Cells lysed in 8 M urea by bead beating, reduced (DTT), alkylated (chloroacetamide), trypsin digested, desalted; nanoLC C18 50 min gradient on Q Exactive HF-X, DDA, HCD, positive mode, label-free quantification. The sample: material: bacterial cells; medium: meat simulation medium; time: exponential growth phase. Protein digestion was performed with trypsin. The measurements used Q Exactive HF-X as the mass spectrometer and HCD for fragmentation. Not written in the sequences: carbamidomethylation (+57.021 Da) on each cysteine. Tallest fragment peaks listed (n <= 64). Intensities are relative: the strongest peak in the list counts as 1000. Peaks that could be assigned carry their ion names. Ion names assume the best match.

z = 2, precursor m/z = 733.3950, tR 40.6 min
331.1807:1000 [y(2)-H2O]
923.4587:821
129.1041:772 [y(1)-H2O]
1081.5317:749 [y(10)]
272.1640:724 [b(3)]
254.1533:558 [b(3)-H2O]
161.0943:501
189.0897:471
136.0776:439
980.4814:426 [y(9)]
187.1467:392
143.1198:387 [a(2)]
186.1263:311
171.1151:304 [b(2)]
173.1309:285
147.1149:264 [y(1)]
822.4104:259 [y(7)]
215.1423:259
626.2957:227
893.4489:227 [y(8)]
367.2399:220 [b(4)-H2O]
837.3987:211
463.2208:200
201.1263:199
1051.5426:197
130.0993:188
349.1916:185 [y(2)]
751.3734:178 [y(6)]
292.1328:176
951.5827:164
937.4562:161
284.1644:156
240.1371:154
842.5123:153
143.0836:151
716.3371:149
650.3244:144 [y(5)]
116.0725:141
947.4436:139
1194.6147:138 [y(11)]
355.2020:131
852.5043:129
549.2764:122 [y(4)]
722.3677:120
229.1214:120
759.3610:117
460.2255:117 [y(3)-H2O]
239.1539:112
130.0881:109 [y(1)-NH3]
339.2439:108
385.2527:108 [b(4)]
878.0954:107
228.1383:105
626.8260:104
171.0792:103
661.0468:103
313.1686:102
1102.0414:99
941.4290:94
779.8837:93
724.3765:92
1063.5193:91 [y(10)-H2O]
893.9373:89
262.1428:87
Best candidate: GITITSAATTAEW[+15.9949]K [90%]
Molecular formula: C64H104N16O23
Precursor mass error: +20.1 ppm
Explained intensity: 46%
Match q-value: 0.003
Neutral mass: 1464.775 Da